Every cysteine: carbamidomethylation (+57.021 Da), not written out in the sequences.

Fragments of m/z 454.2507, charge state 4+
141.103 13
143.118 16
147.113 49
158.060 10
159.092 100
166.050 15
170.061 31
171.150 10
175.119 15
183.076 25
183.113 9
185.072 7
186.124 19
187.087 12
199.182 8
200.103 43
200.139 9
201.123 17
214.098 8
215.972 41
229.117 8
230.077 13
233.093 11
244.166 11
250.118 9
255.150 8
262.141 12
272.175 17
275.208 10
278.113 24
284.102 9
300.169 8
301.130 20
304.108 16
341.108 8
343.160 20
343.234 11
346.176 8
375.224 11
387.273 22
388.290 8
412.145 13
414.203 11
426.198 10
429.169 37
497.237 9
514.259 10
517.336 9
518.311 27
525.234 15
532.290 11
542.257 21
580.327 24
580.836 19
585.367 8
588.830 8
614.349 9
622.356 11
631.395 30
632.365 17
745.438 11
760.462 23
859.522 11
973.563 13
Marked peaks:
y1: 147.113
y2: 275.208
y3: 388.290
y4: 517.336
y5: 632.365
y6: 760.462
y7: 859.522
y8: 973.563
y9^2: 580.327
b2: 200.103
b4: 429.169
b5: 542.257
y5-H2O: 614.349
b2-NH3: 183.076
b4-NH3: 412.145
b5-NH3: 525.234
a5: 514.259
int NDL: 343.160
imm. W: 159.092
Proposed peptide: AQNDLIWNVKDELKK (secure)
Modifications: none
Error: +0.2 ppm
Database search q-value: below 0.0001
Protein: Poly [ADP-ribose] polymerase 1 (PARP1, P18493)
Residues: 243-257

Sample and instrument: This one is from Bos taurus. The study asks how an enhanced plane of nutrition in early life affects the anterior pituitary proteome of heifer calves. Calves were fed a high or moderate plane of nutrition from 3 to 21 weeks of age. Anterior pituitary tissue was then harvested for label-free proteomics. Sample details: material: anterior pituitary; time: 21 weeks of age. Digest: trypsin. Fragmentation: HCD; instrument: Q Exactive HF.